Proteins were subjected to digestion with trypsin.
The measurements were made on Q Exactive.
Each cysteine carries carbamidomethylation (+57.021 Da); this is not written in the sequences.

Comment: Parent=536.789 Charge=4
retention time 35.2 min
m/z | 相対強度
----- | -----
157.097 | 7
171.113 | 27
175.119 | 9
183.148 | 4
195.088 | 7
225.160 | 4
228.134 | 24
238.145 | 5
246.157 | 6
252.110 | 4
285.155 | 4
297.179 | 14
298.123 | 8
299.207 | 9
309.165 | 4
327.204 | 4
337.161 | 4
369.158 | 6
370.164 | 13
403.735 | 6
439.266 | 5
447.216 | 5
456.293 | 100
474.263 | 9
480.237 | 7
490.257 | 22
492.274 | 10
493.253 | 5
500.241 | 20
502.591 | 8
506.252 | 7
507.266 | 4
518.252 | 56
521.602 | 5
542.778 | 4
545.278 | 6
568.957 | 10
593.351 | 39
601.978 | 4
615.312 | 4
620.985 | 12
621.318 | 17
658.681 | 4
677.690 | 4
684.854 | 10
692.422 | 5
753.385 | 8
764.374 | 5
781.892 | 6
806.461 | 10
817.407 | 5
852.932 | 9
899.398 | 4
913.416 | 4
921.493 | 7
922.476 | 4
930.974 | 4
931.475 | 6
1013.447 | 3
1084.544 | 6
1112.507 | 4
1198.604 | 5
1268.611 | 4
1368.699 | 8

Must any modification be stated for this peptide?
The answer is no.

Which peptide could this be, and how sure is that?
* LGLGVAAGHGLNYDNVHPIAR | 99%

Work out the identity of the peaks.
175.119,y1
246.157,y2
456.293,y4
593.351,y5
297.179,y5++
692.422,y6
806.461,y7
403.735,y7++
921.493,y8
1084.544,y9
542.778,y9++
1198.604,y10
1368.699,y12
684.854,y12++
753.385,y13++
502.591,y13+++
781.892,y14++
521.602,y14+++
817.407,y15++
545.278,y15+++
852.932,y16++
568.957,y16+++
601.978,y17+++
930.974,y18++
620.985,y18+++
658.681,y19+++
677.690,y20+++
171.113,b2
439.266,y4-NH3
157.097,internal GV
195.088,internal GH
228.134,internal LN
252.110,internal GHG
285.155,internal GLN
327.204,internal GLGV
337.161,internal AAGH
621.318,y18+++ isotope
931.475,y18++ isotope

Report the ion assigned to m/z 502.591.
mz=502.591; ion=y13+++; description=the last 13 residues (HGLNYDNVHPIAR), charge 3+

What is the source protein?
Pyridoxine 5'-phosphate synthase (pdxJ, Q1D499), residues 190 to 210.

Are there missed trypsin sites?
The peptide contains none.